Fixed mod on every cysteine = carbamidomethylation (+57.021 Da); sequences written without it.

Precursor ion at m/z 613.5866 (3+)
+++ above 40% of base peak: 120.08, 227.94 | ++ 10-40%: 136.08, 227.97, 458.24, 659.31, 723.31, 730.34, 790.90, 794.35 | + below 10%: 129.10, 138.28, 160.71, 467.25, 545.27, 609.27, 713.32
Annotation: F immonium = 120.08, Y immonium = 136.08, y(4)-CH4SO = 458.24, y(5)-CH4SO = 545.27, y(5) = 609.27, y(6)-CH4SO = 659.31, y(6) = 723.31, y(7)-CH4SO = 730.34, y(7) = 794.35
Candidate peptides:
* GNM(ox)GQSSYGFANSAM(ox)ER (prob. 60%)

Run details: Species listed for the study: Mus musculus and Heterocephalus glaber. Proteins were subjected to digestion with trypsin. Precursors were fragmented using HCD; instrument: Orbitrap Exploris 480.